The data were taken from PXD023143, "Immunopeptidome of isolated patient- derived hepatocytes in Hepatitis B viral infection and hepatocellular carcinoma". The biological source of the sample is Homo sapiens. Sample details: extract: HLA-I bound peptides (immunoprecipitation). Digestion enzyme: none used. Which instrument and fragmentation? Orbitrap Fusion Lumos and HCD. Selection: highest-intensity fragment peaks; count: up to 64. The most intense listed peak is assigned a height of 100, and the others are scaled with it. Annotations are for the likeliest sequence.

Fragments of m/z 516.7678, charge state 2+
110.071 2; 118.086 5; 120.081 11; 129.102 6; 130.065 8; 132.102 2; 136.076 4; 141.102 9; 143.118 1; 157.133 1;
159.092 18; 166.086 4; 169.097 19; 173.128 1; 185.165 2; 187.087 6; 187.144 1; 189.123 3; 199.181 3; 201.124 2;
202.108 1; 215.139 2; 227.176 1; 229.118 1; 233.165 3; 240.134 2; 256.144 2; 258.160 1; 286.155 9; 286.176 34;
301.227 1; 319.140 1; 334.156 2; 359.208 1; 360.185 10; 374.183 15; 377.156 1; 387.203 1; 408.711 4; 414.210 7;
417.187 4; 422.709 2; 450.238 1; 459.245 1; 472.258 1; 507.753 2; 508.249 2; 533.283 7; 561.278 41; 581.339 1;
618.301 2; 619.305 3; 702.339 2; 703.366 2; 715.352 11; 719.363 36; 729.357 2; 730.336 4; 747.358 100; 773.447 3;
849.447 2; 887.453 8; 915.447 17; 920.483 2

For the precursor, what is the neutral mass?
From (m/z − 1.00728) × 2 we get 1031.521 Da.

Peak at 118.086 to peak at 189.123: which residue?
The spacing of 71.037 matches alanine (A), whose residue mass is 71.037.

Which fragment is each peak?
[(118.086, "y1 +V"), (189.123, "y2 +A"), (286.176, "y3 +P"), (472.258, "y4 +W"), (414.210, "b3 +REQ"), (561.278, "b4 +F"), (747.358, "b5 +W"), (374.183, "b5^2"), (422.709, "b6^2 +P"), (915.447, "b7 +A"), (730.336, "b5-NH3"), (258.160, "a2"), (533.283, "a4"), (719.363, "a5"), (887.453, "a7"), (508.249, "precursor-NH3^2"), (141.102, "internal-PA-CO"), (169.097, "internal-PA"), (334.156, "internal-FW"), (120.081, "immonium F"), (159.092, "immonium W")]

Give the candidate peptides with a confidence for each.
REQFWPAV, probability 0.99

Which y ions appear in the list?
y1, y2, y3 and y4.